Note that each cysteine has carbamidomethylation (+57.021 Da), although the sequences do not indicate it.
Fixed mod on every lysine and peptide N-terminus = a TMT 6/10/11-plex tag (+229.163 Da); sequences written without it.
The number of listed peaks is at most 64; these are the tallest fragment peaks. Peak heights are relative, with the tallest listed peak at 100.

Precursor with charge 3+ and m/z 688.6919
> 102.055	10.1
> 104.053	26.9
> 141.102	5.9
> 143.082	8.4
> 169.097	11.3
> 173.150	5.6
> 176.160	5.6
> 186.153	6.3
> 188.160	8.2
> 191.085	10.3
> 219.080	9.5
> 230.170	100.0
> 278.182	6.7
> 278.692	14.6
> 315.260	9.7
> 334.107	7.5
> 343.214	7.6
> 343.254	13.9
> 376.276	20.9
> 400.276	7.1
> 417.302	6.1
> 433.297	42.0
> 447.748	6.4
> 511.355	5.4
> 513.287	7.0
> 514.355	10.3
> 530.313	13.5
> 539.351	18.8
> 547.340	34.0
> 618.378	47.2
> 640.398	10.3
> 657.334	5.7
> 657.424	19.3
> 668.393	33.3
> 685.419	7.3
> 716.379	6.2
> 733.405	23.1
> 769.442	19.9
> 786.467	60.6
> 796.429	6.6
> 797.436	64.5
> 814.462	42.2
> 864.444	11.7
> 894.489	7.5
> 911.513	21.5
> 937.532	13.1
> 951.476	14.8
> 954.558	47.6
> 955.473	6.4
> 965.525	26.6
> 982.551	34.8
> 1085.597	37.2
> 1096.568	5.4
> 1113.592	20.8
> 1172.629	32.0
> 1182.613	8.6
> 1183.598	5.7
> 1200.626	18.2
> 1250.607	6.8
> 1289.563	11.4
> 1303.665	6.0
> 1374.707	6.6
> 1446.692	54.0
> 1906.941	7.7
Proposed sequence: LGREEPAMSMDANGK, almost certain, 99%
Mods: only the fixed ones | Mass error: -0.3 ppm | Bonds covered: 14 of 14 | Protein: Coatomer subunit beta' (COPB2, P35606) | Organism: Homo sapiens | Order not shown by the fragments: none
Explained peaks:
- tag ion, 230.170
- b(5)-NH3, 797.436
- a(5), 786.467
- b(11), 1446.692
- a(7), 954.558
- y(4), 618.378
- b(5), 814.462
- y(2), 433.297
- a(8), 1085.597
- b(7), 982.551
- y(3), 547.340
- b(4)-NH3, 668.393
- a(9), 1172.629
- imm M, 104.053
- b(7)-NH3, 965.525
- y(5), 733.405
- b(6), 911.513
- y(1), 376.276
- b(8), 1113.592
- a(4), 657.424
- b(3)-NH3, 539.351
- b(9), 1200.626
- y(7), 951.476
- b(3) 2+, 278.692
- b(1), 343.254
- y(3)-NH3, 530.313
- y(6), 864.444
- int. PA, 169.097
- int. MS-CO, 191.085
- imm E, 102.055
- a(1), 315.260
- int. MS, 219.080
- b(9)-H2O, 1182.613
- b(4) 2+, 343.214
- int. SMD, 334.107
- b(6)-NH3, 894.489
- b(4), 685.419
- b(2), 400.276
- y(10), 1250.607
- b(6)-NH3 2+, 447.748
- y(5)-NH3, 716.379
- int. PA-CO, 141.102
- b(10)-H2O 2+, 657.334
- b(9)-NH3, 1183.598
- b(8)-NH3, 1096.568

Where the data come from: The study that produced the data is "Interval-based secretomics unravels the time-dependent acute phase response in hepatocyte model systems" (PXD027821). Origin (species): Homo sapiens. Recorded for this sample: material: secretome (cell culture supernatant). Digestion was done with trypsin. The spectra were recorded on Q Exactive.